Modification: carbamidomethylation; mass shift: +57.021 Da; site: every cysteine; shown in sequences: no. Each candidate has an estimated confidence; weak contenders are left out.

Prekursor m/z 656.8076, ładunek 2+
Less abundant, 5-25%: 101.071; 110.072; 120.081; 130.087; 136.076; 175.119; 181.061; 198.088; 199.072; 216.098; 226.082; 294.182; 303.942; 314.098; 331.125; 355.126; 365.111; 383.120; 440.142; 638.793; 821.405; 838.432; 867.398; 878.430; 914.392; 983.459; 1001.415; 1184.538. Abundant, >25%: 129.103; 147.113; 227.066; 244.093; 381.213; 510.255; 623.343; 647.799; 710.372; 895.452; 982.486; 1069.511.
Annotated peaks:
147.113  y1+ +K
294.182  y2+ +F
381.213  y3+ +S
510.255  y4+ +E
623.343  y5+ +L
710.372  y6+ +S
838.432  y7+ +Q
895.452  y8+ +G
982.486  y9+ +S
1069.511  y10+ +S
1184.538  y11+ +D
244.093  b2+ +QD
331.125  b3+ +S
129.103  y1-H2O+
130.087  y1-NH3+
821.405  y7-NH3+
878.430  y8-NH3+
226.082  b2-H2O+
227.066  b2-NH3+
314.098  b3-NH3+
914.392  b9-H2O+
1001.415  b10-H2O+
101.071  a1+
216.098  a2+
647.799  precursor-H2O++
120.081  immonium F
Top hit: QDSSGQSLESFK - 99%
Mods: none
Molecular formula: C54H85N15O23
Calculated monoisotopic mass: 1311.5943 Da
Explained intensity: 80%
Protein: Myosin-binding protein C, fast-type (Mybpc2, Q5XKE0)
Location: 154-165
Taxon: Mus musculus
Neutral mass: 1311.601 Da
Residues whose order the peaks leave open: none

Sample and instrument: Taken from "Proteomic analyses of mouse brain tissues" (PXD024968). The sample was taken from Mus musculus. Digestion enzyme: trypsin. Instrument used: Q Exactive HF. Fragmentation used: HCD.